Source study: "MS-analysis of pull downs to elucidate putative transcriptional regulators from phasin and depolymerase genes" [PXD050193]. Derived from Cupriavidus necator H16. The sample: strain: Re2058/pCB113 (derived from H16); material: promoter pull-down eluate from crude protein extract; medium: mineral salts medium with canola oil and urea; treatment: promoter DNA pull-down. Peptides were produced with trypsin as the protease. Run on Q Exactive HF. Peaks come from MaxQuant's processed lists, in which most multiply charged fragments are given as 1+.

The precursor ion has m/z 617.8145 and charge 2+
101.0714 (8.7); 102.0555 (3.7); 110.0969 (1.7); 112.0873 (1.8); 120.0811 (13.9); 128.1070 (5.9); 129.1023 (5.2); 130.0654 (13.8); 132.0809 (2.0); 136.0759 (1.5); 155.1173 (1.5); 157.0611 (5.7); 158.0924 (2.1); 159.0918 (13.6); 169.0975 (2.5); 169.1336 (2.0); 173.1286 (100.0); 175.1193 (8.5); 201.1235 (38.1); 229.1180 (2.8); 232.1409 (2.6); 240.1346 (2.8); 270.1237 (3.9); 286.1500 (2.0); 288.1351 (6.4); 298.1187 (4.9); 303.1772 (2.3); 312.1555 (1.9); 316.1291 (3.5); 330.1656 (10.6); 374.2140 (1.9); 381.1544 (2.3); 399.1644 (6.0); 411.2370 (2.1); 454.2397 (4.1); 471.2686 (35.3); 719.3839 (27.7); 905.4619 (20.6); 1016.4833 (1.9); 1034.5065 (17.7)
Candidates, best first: {"TVEWTFPAAGR": "99%"}
Modified residues: none | Monoisotopic mass: 1233.6142 Da | Precursor mass error: +0.2 ppm | Bond coverage: 8 of 10 | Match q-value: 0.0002 | Source protein: Surface antigen domain-containing protein (H16_B1227, Q0K1V7) | Protein's organism: Cupriavidus necator | Residues the ladder does not order: T1-V2, T5-F6
Peak assignments:
* 102.0555 = imm(E)
* 112.0873 = imm(R-NH3)
* 120.0811 = imm(F)
* 158.0924 = y1-NH3
* 159.0918 = imm(W)
* 169.0975 = int PA
* 173.1286 = a2
* 175.1193 = y1
* 201.1235 = b2
* 229.1180 = int VE
* 232.1409 = y2
* 240.1346 = int PAA
* 270.1237 = int WT-H2O
* 286.1500 = y3-NH3
* 288.1351 = int WT
* 298.1187 = int EW-H2O
* 303.1772 = y3
* 312.1555 = b3-H2O
* 316.1291 = int EW
* 330.1656 = b3
* 374.2140 = y4
* 454.2397 = y5-NH3
* 471.2686 = y5
* 719.3839 = y7
* 905.4619 = y8
* 1034.5065 = y9